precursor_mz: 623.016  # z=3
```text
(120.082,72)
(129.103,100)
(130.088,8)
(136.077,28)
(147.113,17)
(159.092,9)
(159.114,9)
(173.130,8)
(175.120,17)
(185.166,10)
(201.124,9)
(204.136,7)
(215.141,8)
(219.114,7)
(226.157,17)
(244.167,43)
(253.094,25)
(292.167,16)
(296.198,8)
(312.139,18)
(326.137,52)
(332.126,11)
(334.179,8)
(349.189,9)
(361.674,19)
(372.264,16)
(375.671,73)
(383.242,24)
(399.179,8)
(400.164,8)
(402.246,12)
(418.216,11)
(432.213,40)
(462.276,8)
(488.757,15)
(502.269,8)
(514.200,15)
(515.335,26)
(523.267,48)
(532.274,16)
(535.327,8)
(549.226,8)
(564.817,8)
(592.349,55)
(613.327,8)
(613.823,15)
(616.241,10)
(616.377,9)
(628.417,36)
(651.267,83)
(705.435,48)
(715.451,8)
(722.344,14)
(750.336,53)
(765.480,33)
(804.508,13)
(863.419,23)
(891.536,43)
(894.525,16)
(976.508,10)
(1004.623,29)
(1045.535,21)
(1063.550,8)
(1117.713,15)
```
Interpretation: DHFNHVILSVLGYKPK
How sure: 99%
Modified residues: none
Chemical formula: C88H135N23O22
Calculated monoisotopic mass: 1866.0152 Da
Bond coverage: 14 of 15
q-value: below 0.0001
Neutral mass: 1866.026 Da
Assignments:
120.082 imm F
129.103 y1-H2O
130.088 y1-NH3
136.077 imm Y
147.113 y1
173.130 int LS-CO
201.124 int LS
226.157 y2-H2O
244.167 y2
253.094 b2
292.167 int YK
326.137 b5++
334.179 int LGY
349.189 int GYK
372.264 y3
375.671 b6++
399.179 int HFN
400.164 b3
432.213 b7++
462.276 int LGYK
488.757 b8++
514.200 b4
523.267 b9-H2O++
532.274 b9++
535.327 y4
592.349 y5
651.267 b5
705.435 y6
722.344 a6
750.336 b6
804.508 y7
863.419 b7
891.536 y8
976.508 b8
1004.623 y9
1045.535 b9-H2O
1063.550 b9
1117.713 y10

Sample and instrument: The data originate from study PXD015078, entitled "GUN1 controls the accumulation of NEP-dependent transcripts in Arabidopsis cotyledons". The biological source of the sample is Arabidopsis thaliana. Sample details: strain: Col-0; genotype: wild type; material: seedlings (cotyledons); treatment: lincomycin; time: 6 days after sowing; extract: soluble protein fraction. Enzyme: trypsin. The instrument was Q Exactive.